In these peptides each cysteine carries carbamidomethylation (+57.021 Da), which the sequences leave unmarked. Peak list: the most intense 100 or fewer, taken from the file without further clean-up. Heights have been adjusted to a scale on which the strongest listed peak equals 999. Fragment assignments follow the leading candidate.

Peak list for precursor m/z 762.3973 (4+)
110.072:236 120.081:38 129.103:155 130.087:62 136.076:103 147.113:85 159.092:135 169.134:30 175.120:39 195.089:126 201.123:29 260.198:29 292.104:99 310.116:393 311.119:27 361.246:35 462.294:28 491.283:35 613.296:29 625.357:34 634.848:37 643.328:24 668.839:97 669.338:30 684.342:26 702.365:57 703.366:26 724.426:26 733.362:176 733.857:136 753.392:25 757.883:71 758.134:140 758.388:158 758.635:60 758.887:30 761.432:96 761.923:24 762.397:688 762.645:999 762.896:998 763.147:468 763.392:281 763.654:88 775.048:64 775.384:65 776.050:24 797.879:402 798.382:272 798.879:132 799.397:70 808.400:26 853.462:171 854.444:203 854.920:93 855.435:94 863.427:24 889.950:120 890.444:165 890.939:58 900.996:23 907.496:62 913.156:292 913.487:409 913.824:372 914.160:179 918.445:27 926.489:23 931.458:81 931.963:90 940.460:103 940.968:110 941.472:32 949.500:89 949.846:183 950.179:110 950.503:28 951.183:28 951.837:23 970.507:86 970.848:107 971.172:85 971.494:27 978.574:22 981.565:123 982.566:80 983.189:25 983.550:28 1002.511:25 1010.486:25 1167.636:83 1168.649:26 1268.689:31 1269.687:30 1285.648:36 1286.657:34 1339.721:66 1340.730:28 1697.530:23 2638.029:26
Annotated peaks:
mz,ion
147.113,y1 +K
260.198,y2 +L
361.246,y3 +T
462.294,y4 +T
625.357,y5 +Y
724.426,y6 +V
853.462,y7 +E
981.565,y8 +K
491.283,y8²⁺
1167.636,y9 +W
1268.689,y10 +T
634.848,y10²⁺
1339.721,y11 +A
913.156,y23³⁺
970.507,y25³⁺ +GD
195.089,b2 +HG
310.116,b3 +D
668.839,b12²⁺
733.362,b13²⁺ +E
797.879,b14²⁺ +E
889.950,b16²⁺ +IA
940.460,b17²⁺ +T
775.048,b20³⁺ +WKE
129.103,y1-H2O
130.087,y1-NH3
292.104,b3-H2O
931.458,b17-H2O²⁺
757.883,parent-H2O⁴⁺
758.134,parent-NH3⁴⁺
762.397,parent⁴⁺
110.072,imm(H)
136.076,imm(Y)
159.092,imm(W)
311.119,b3+i
669.338,b12²⁺+i
733.857,b13²⁺+i
758.388,parent-NH3⁴⁺+i
758.635,parent-NH3⁴⁺+2i
758.887,parent-NH3⁴⁺+3i
762.645,parent⁴⁺+i
762.896,parent⁴⁺+2i
763.147,parent⁴⁺+3i
775.384,b20³⁺+i
798.382,b14²⁺+i
798.879,b14²⁺+2i
913.487,y23³⁺+i
913.824,y23³⁺+2i
914.160,y23³⁺+3i
931.963,b17-H2O²⁺+i
940.968,b17²⁺+i
941.472,b17²⁺+2i
970.848,y25³⁺+i
982.566,y8+i
1168.649,y9+i
1269.687,y10+i
1340.730,y11+i
Proposed sequence: HGDPIPRVEYTAEEIATWKEVYTTLK 0.99
Molecular formula: C139H212N34O43; Precursor error: +5.0 ppm; Intensity explained: 79%; Cleavages seen: 17 of 25; Order not fixed by the main ion series: P4-A12

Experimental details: Species of origin: Homo sapiens. The peptides result from digestion with trypsin. Fragmented by HCD.